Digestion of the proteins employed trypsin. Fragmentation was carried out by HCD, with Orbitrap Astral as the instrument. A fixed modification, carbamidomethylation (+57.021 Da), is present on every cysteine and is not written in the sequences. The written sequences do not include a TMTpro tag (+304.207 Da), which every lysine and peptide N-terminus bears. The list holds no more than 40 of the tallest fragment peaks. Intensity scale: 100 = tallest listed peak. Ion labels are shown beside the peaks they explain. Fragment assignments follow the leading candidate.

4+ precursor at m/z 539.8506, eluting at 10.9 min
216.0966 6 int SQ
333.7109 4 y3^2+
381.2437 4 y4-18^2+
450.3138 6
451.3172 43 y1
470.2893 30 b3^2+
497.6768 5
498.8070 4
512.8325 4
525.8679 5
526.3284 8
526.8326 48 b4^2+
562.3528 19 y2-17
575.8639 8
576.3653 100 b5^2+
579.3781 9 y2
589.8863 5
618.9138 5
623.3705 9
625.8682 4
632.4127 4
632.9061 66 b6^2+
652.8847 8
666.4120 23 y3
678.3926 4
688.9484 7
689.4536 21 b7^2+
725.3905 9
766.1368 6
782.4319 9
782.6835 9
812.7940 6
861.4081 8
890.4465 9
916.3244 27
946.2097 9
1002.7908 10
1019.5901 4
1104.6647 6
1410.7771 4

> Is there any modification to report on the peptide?
None.

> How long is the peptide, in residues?
It has 11 residues.

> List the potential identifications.
KSDIVLLLSQK, near certain

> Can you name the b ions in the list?
b3, b4, b5, b6 and b7.